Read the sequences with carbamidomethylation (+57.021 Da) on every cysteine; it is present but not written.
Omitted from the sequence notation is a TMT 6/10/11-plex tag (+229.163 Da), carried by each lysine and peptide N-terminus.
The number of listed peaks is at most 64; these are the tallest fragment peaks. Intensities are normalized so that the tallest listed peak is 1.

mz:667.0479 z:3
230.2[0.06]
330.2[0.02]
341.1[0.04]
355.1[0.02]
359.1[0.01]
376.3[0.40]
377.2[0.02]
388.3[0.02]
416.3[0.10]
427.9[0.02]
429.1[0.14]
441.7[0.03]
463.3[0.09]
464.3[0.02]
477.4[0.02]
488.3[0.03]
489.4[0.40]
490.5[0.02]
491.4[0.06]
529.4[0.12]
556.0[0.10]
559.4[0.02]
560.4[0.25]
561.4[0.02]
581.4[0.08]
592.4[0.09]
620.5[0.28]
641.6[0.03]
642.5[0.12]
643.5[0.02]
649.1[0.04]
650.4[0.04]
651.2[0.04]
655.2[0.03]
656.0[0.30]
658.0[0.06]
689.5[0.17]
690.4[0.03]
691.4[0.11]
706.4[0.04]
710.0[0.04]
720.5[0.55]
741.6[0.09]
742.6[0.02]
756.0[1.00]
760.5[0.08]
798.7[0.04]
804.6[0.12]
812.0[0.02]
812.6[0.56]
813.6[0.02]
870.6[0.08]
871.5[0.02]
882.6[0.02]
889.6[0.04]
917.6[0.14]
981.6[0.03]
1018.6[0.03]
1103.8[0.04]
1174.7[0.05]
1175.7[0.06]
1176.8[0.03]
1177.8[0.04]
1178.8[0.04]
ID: THLPGFVEQ(+0.98)AEALK
How sure: 98%
Modified residues: deamidation on Q9
Calculated mass: 1998.1192 Da
Cleavages seen: 9 of 13
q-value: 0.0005
Observed mass: 1998.122 Da
Annotation: 376.3 (y1); 489.4 (y2); 560.4 (y3); 689.5 (y4); 760.5 (y5); 889.6 (y6); 1018.6 (y7); 710.0 (y11++); 581.4 (b3); 882.6 (b6); 441.7 (b6++); 981.6 (b7); 491.4 (b7++); 556.0 (b8++); 620.5 (b9++); 656.0 (b10++); 720.5 (b11++); 756.0 (b12++); 812.6 (b13++); 377.2 (y1 isotope); 490.5 (y2 isotope); 561.4 (y3 isotope); 690.4 (y4 isotope)

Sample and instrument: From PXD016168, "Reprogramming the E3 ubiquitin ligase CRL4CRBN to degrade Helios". Taxon: Homo sapiens. The sample: run type: fraction series; strain: Jurkat; material: cells; health: T-cell acute lymphoblastic leukemia cell line; time: 4 hours; tmt channels: vehicle (DMSO) x3, ALV1 1 µM, ALV2 1 µM; fraction: 15. Proteolysis: trypsin. Fragmentation was carried out by CID, with Orbitrap Fusion Lumos as the instrument. Fragments were measured at unit resolution, so match them within 0.5 m/z.